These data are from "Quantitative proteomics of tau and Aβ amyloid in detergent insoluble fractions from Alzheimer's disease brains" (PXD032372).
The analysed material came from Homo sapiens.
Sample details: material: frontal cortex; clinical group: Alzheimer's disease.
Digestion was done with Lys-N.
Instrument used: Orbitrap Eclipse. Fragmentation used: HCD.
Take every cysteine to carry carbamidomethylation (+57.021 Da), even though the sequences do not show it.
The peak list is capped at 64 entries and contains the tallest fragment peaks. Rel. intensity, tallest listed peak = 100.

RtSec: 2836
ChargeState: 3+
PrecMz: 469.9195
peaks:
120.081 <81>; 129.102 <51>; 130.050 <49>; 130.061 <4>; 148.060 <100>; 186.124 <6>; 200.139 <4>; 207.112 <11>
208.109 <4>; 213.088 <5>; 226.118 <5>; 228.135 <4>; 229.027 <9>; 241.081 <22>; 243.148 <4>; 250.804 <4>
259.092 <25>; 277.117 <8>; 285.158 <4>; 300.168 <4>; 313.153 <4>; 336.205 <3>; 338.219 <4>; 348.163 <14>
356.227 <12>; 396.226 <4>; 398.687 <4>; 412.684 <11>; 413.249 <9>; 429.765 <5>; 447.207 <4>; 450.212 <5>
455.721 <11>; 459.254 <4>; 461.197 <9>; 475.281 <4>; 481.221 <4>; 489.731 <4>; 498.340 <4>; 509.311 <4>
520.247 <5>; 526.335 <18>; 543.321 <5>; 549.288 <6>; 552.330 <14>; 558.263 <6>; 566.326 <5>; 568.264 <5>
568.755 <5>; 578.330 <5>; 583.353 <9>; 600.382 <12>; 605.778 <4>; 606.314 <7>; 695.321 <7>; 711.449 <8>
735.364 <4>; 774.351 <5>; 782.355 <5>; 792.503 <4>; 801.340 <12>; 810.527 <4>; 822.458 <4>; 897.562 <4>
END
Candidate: KNLGIGKVSSFEE (99%)
PTMs: none | Precursor error: -2.7 ppm | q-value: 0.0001 | Protein match: Malate dehydrogenase, mitochondrial (MDH2, P40926) | Protein positions: 301-313 | Species: Homo sapiens | Measured neutral mass: 1406.737 Da
Assigned peaks: y1 (148.06), b2 (243.15), b3 (356.23), b4 (413.25), b5 (526.34), b6 (583.35), b7 (711.45), b8 (810.53), b9 (897.56), b11++ (566.33), y1-H2O (130.05), y2-H2O (259.09), b2-NH3 (226.12), b3-H2O (338.22), b4-NH3 (396.23), b5-NH3 (509.31), b8-H2O (792.50), a5 (498.34), internal GK (186.12), internal NL-CO (200.14), internal NL (228.14), internal FE (277.12), internal NLG (285.16), imm. F (120.08)